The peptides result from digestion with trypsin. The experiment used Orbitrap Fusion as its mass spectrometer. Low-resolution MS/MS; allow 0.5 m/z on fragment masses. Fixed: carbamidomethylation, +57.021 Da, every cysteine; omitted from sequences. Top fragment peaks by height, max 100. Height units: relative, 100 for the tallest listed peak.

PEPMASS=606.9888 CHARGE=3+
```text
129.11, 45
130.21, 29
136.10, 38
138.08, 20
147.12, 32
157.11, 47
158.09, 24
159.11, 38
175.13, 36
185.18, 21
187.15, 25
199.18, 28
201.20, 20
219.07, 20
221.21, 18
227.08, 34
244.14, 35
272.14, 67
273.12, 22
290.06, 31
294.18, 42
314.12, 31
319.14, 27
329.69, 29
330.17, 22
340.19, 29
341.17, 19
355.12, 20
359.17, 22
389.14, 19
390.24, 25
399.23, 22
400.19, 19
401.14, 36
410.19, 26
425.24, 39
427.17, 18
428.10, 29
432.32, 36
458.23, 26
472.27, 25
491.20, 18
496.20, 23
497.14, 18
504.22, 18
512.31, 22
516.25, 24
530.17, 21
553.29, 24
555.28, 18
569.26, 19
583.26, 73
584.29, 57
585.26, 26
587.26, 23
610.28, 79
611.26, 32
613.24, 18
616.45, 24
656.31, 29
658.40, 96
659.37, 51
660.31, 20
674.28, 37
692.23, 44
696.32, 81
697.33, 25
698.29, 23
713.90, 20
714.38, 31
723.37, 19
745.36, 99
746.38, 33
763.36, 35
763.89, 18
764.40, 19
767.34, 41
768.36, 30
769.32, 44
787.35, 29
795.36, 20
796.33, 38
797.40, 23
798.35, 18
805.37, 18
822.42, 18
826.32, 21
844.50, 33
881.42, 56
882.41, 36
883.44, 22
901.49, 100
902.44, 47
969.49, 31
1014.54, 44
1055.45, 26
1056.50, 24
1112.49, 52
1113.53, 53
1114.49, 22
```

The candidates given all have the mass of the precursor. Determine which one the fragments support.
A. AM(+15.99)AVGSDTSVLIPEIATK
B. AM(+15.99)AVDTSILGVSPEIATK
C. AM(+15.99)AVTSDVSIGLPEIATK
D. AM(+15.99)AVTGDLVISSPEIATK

Answer: B (AM(+15.99)AVDTSILGVSPEIATK).

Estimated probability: 99%
Peak labels:
- 901.49: y9
- 745.36: y7
- 658.40: y6 or y13^2+
- 902.44: y9 iso1
- 129.11: y1-H2O
- 1014.54: y10
- 692.23: b7
- 674.28: b7-H2O
- 432.32: y4
- 844.50: y8
- 746.38: y7 iso1
- 147.12: y1
- 290.06: b3
- 329.69: y6^2+
- 787.35: b8-H2O
- 319.14: y3
- 587.26: b6-H2O
- 219.07: b2
- 389.14: b4
- 504.22: b5
- 805.37: b8